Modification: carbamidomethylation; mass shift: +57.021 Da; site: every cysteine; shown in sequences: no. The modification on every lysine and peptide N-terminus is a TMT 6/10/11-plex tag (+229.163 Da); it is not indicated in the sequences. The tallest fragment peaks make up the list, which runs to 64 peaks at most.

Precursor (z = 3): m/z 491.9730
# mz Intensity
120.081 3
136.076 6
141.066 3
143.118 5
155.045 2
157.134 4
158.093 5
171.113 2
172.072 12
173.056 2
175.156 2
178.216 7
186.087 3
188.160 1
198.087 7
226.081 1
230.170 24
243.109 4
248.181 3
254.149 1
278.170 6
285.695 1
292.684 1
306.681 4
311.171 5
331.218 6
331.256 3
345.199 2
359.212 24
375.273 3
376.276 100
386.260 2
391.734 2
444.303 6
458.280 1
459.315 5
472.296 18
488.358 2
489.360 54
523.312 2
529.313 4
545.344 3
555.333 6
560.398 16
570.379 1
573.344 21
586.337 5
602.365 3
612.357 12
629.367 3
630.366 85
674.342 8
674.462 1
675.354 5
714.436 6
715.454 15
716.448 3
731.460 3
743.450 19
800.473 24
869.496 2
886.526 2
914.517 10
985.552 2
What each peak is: 376.28 -> y1+ +K | 489.36 -> y2+ +L | 560.40 -> y3+ +A | 731.46 -> y5+ +GN | 359.21 -> b1+ +E | 472.30 -> b2+ +L | 573.34 -> b3+ +T | 630.37 -> b4+ +G | 743.45 -> b5+ +L | 800.47 -> b6+ +G | 914.52 -> b7+ +N | 985.55 -> b8+ +A | 714.44 -> y5-NH3+ | 555.33 -> b3-H2O+ | 612.36 -> b4-H2O+ | 331.22 -> a1+ | 444.30 -> a2+ | 545.34 -> a3+ | 715.45 -> a5+ | 143.12 -> internal-GL-CO | 158.09 -> internal-NA-CO | 171.11 -> internal-GL | 172.07 -> internal-GN | 186.09 -> internal-NA | 243.11 -> internal-GNA | 230.17 -> intact tag
Rank 1: ELTGLGNALK, 99%
Mods: only the fixed ones
Formula: C60[13C]8H118N14[15N]2O19
Precursor mass error: +0.2 ppm
Share of listed intensity explained: 80%
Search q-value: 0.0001
Protein: Very long-chain specific acyl-CoA dehydrogenase, mitochondrial (Acadvl, P50544)
Protein's organism: Mus musculus

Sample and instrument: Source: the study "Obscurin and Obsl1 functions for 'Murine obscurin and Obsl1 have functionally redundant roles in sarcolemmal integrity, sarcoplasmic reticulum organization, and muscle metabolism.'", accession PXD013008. The sample under study is from Mus musculus. Whole muscle lysed, acto-myosin removed by precipitation, trypsin digest, isobaric TMT labelling, pooled and fractionated by high pH reverse phase; nano UPLC C18 on Orbitrap with HCD and EThcD fragmentation. Sample conditions: run type: fraction series; material: tibialis anterior muscle. The sample was digested using trypsin. Tandem mass spectra were obtained on LTQ Orbitrap Elite by means of HCD fragmentation.